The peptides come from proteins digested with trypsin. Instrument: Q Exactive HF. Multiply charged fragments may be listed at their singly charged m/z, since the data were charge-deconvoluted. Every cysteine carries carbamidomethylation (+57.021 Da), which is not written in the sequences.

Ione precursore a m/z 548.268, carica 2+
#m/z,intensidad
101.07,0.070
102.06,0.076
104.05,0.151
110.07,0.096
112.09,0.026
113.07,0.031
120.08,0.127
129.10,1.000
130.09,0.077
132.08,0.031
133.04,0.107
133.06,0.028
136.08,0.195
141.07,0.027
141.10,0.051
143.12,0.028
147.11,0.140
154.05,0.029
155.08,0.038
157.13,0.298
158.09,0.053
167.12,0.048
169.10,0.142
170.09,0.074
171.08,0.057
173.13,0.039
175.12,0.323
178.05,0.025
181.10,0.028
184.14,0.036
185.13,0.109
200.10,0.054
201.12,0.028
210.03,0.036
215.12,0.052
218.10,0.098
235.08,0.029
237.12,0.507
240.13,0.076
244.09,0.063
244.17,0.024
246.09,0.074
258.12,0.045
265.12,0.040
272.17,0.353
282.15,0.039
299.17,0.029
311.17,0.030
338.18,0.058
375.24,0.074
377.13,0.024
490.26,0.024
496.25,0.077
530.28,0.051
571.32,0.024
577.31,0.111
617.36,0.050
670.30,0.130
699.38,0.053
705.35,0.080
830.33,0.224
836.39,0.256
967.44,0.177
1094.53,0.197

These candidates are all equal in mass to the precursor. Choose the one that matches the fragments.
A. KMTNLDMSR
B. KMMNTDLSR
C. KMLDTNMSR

KMMNTDLSR, labeled B. The b and y ion matches total 3 for A, 6 for B and 3 for C.

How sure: 99%
Peak labels: 175.12 = y1 +R | 375.24 = y3 +LS | 490.26 = y4 +D | 705.35 = y6 +NT | 836.39 = y7 +M | 967.44 = y8 +M | 158.09 = y1-NH3 | 237.12 = y4-NH3++ | 377.13 = int MMN | 104.05 = imm(M) | 112.09 = imm(R-NH3)